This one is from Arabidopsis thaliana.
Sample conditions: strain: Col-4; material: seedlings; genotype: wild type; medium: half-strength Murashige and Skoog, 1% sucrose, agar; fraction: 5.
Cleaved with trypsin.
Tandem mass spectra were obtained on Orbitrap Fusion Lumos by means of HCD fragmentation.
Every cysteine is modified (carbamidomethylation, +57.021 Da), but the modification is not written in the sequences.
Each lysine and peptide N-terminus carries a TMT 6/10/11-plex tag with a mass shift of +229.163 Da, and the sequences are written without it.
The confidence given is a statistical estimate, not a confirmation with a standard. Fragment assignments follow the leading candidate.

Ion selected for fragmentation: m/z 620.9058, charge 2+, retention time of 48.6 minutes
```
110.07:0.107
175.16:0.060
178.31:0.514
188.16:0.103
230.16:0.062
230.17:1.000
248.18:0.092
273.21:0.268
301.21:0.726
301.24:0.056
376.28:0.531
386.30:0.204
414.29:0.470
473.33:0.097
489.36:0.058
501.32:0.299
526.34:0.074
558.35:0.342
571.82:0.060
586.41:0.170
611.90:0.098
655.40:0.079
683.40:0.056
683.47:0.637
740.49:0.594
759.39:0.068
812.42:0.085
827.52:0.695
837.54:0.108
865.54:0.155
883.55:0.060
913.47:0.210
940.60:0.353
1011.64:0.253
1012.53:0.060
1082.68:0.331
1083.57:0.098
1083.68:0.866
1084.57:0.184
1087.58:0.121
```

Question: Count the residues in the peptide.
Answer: 8 residues long.

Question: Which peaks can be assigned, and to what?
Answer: {"y1 +K": 376.28, "y2 +L": 489.36, "y3 +P": 586.41, "y4 +P": 683.47, "y5 +G": 740.49, "y6 +S": 827.52, "y7 +I": 940.60, "b1 +A": 301.21, "b2 +I": 414.29, "b3 +S": 501.32, "b4 +G": 558.35, "b5 +P": 655.40, "b7 +PL": 865.54, "a1": 273.21, "a2": 386.30, "a3": 473.33, "a7": 837.54, "prec-H2O++": 611.90, "whole tag": 230.17}

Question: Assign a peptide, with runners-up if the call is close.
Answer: AISGPPLK
Confidence: confident, 99%

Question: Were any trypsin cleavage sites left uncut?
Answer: It has none.

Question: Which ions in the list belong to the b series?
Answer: b1, b2, b3, b4, b5 and b7.